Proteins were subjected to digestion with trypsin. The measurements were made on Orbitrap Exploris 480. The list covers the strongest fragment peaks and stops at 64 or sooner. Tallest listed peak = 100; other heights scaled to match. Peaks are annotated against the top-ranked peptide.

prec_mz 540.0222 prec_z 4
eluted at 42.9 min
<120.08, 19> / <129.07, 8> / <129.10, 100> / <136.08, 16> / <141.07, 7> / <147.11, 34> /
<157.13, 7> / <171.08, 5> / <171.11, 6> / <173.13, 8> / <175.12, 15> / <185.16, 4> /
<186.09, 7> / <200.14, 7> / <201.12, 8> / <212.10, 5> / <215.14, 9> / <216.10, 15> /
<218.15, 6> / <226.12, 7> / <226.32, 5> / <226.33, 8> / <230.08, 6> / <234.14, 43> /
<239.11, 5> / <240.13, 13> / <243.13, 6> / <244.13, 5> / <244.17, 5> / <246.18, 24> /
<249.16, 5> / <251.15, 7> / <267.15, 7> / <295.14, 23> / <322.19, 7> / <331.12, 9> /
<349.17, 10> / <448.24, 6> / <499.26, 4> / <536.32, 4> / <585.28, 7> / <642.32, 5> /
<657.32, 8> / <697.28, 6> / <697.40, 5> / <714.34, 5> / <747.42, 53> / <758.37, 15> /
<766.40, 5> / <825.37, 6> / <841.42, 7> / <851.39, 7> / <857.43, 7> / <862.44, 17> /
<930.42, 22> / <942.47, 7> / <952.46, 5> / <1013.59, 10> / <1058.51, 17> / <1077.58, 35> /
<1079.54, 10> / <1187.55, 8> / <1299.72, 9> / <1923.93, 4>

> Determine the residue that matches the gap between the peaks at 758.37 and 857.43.
The peaks are 99.06 apart, matching valine (V) with residue mass 99.07.

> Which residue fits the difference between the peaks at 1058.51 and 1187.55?
The observed gap, 129.04, agrees with the residue mass of glutamate (E), 129.04.

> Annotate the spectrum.
147.11,y1
234.14,y2
349.17,y3
448.24,y4
714.34,y6
930.42,y8
1058.51,y9
1187.55,y10
186.09,b2
657.32,b6
758.37,b7
857.43,b8
1923.93,b17
129.10,y1-H2O
825.37,y7-H2O
585.28,y10-H2O++

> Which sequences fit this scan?
1. ANDKLDTVLEKSEEHVDSK (secure, 99%)

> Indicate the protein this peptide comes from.
Microtubule-associated protein 2 (Map2, P15146), residues 959 to 977.

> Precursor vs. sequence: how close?
We calculate m/z 540.0222, so the error is 0.0 ppm.

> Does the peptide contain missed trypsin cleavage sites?
2 missed, following K4 and K11.

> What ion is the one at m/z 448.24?
The identity of the m/z 448.24 peak is y4: the last 4 residues (VDSK), charge 1+.